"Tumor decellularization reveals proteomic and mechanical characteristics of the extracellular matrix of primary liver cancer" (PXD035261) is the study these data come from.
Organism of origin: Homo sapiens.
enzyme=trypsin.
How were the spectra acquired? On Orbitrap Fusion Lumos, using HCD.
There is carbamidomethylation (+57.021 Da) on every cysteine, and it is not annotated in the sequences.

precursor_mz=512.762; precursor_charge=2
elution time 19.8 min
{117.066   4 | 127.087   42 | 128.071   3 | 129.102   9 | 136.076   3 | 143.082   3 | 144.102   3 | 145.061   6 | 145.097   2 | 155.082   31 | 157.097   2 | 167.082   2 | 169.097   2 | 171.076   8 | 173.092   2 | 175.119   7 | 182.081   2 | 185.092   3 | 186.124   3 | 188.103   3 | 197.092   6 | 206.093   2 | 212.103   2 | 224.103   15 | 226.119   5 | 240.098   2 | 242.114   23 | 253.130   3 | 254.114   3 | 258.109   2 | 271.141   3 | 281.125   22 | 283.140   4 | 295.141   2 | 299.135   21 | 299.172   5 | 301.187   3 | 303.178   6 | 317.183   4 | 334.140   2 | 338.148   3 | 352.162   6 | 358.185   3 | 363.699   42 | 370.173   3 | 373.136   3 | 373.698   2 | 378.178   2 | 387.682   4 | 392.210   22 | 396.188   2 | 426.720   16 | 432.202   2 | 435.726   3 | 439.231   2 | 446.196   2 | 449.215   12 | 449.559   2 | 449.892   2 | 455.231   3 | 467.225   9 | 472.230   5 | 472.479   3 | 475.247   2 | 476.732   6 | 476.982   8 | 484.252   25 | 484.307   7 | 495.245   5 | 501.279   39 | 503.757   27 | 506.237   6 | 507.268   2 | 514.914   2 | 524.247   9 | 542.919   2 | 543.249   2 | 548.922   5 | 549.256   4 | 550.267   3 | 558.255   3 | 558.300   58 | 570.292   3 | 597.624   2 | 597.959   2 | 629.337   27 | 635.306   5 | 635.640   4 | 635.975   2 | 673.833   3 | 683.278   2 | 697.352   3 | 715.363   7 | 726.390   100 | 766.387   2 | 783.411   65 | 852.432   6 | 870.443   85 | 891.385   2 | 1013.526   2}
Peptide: GPSGPAGPTGAR, secure
Mods: none
Formula: C42H69N15O15
Calculated mass: 1023.5098 Da
Bonds covered: 9 of 11
Protein match: Collagen alpha-1(I) chain (COL1A1, P02452)
Protein's organism: Homo sapiens
Neutral mass: 1023.509 Da
Specificity: one end was not made by the enzyme
Explained peaks:
117.066	int(SG-28)
127.087	a2
145.061	int(SG)
155.082	b2
157.097	int(PS-28)
167.082	int(PS-18)
169.097	int(PA)
175.119	y1
185.092	int(PS)
224.103	b3-18
226.119	int(GPA)
242.114	b3
271.141	y6-17^2
281.125	b4-18
283.140	int(GPAG)
299.135	b4
303.178	y3
363.699	y8^2
378.178	b5-18
392.210	y9^2
396.188	b5
426.720	y10-18^2
435.726	y10^2
439.231	a6
449.215	b6-18
467.225	b6
475.247	y11-18^2
484.252	y11^2
501.279	y5
503.757	prec-18^2
506.237	b7-18
524.247	b7
558.300	y6
629.337	y7
726.390	y8
766.387	y9-17
783.411	y9
852.432	y10-18
870.443	y10